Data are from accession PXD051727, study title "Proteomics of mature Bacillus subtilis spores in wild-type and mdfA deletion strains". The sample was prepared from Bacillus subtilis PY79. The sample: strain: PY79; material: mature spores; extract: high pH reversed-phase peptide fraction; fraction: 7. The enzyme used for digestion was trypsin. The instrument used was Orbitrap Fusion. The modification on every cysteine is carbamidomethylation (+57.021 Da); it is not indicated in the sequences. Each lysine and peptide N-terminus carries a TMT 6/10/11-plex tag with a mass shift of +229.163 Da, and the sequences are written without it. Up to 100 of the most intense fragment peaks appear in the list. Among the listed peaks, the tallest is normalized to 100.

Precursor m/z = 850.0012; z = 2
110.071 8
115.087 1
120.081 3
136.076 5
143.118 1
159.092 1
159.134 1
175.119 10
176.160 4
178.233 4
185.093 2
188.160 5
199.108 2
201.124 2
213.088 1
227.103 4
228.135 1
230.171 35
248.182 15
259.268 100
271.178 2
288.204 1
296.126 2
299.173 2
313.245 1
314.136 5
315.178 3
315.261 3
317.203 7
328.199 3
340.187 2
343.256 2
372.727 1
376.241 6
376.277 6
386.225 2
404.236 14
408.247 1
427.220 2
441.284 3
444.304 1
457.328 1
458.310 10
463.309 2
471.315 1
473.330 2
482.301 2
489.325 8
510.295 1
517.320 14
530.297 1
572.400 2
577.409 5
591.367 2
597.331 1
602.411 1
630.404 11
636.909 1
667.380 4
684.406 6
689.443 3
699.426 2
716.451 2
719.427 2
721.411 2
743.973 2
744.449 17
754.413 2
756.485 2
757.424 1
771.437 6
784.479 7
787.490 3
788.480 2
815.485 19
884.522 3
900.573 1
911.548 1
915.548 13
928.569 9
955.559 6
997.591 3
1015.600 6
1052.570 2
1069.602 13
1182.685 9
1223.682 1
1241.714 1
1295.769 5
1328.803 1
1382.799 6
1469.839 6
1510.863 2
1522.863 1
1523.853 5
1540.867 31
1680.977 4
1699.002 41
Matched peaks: 175.119 -> y1 +R; 288.204 -> y2 +L; 458.310 -> y4 +LG; 684.406 -> y6 +PE; 771.437 -> y7 +S; 386.225 -> y7^2+; 884.522 -> y8 +I; 955.559 -> y9 +A; 1069.602 -> y10 +N; 1182.685 -> y11 +L; 1295.769 -> y12 +L; 1382.799 -> y13 +S; 317.203 -> b1 +S; 404.236 -> b2 +S; 517.320 -> b3 +L; 630.404 -> b4 +L; 744.449 -> b5 +N; 815.485 -> b6 +A; 928.569 -> b7 +I; 1015.600 -> b8 +S; 271.178 -> y2-NH3; 328.199 -> y3-NH3; 441.284 -> y4-NH3; 667.380 -> y6-NH3; 754.413 -> y7-NH3; 1052.570 -> y10-NH3; 911.548 -> b7-NH3; 997.591 -> b8-H2O; 1223.682 -> b10-H2O; 376.241 -> a2; 489.325 -> a3; 602.411 -> a4; 716.451 -> a5; 787.490 -> a6; 900.573 -> a7; 1699.002 -> precursor; 296.126 -> int(SPE-H2O); 299.173 -> int(LNA); 314.136 -> int(SPE); 340.187 -> int(PEL); 427.220 -> int(ISPE); 510.295 -> int(PELGL); 230.171 -> cleaved tag
Proposed peptide: SSLLNAISPELGLR
Match probability: 99%
Modified residues: only the fixed ones
Error: -0.0 ppm
Intensity explained: 52%
Taxon: Bacillus subtilis
Order not shown by the fragments: P9-E10, L11-G12